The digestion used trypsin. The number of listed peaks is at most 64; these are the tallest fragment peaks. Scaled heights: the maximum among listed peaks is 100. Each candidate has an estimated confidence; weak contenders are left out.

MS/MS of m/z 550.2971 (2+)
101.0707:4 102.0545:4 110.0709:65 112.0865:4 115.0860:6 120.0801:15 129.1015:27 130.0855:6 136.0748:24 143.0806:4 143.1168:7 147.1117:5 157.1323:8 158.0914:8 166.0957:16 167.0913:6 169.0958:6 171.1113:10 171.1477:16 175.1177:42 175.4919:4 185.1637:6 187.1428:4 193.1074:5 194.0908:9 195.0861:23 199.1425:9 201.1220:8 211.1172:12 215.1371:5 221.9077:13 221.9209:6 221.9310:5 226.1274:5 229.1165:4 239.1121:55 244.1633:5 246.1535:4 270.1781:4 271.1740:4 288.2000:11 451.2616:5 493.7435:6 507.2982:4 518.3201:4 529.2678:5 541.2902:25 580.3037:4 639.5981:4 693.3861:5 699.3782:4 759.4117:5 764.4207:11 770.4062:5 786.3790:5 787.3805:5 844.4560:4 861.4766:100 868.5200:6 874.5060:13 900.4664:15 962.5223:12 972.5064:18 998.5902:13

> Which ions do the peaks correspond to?
y1 +R 175.12
y2 +L 288.20
y3 +Y 451.26
y4 +E 580.30
y5 +I 693.39
y6 +A 764.42
y7 +P 861.48
y8 +T 962.52
b2 +HT 239.11
y1-NH3 158.09
y2-NH3 271.17
y7-NH3 844.46
a2 211.12
precursor-H2O^2 541.29
internal-PA 169.10
immonium E 102.05
immonium H 110.07
immonium R-NH3 112.09
immonium Y 136.07

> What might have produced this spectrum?
- HTPAIEYLR, confident